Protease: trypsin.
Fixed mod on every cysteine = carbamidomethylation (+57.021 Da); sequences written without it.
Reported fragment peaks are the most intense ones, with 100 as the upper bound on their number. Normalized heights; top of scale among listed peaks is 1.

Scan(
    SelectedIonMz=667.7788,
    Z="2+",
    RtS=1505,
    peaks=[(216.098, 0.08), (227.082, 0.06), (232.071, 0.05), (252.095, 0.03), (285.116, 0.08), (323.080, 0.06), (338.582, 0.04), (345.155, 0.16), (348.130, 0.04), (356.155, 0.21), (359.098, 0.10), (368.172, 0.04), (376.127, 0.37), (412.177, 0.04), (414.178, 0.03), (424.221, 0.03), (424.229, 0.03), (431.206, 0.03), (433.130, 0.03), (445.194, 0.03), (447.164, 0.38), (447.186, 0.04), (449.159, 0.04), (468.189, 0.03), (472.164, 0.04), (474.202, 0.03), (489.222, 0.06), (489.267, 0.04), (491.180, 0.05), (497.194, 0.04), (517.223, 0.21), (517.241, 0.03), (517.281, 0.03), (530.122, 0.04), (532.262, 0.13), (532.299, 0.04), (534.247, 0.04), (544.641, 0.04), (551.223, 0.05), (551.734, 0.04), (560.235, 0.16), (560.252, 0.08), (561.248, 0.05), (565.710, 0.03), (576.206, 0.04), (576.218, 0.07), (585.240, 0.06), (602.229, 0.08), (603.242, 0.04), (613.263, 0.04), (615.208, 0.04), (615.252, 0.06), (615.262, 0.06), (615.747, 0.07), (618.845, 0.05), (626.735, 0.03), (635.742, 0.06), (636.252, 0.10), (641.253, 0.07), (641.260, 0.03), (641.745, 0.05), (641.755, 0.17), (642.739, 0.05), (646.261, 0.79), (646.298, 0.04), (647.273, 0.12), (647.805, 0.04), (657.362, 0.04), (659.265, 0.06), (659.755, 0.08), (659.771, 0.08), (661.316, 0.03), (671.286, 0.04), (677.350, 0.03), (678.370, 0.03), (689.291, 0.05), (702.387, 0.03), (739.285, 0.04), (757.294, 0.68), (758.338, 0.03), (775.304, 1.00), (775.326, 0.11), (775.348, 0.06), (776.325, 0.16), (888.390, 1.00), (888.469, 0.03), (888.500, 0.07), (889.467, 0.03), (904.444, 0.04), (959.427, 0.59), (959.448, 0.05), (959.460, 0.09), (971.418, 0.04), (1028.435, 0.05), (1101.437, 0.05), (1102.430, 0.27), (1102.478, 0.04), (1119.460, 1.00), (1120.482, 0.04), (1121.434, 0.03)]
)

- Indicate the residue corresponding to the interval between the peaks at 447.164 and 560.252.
  The match is leucine or isoleucine (L/I): gap 113.088, residue mass 113.084.

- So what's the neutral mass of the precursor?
  That works out to 1333.543 Da: (m/z − 1.00728) × 2.

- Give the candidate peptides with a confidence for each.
  #1 SQCALEEY[Phospho]VR - 99%

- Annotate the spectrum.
  b2+ 216.098; a3+ 348.130; b3-NH3+ 359.098; b3+ 376.127; b4+ 447.164; internal-CALE 474.202; y3+ 517.223; y8-H2O++ 551.223; y8++ 560.235; b5+ 560.252; internal-LEEY[Phospho] 615.208; y9-H2O++ 615.252; y9-NH3++ 615.747; y4+ 646.261; p-NH3++ 659.265; p-NH3++ isotope 659.771; b6-H2O+ 671.286; b6+ 689.291; y5-H2O+ 757.294; y5+ 775.304; y6+ 888.390; y7+ 959.427; y8-H2O+ 1101.437; y8-NH3+ 1102.430; y8+ 1119.460

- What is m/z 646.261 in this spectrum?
  The peak at m/z 646.261 is assigned to y4+, which represents the last 4 residues (EYVR), charge 1+.

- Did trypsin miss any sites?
  The peptide contains none.

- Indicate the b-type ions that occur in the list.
  b2, b3, b4, b5 and b6.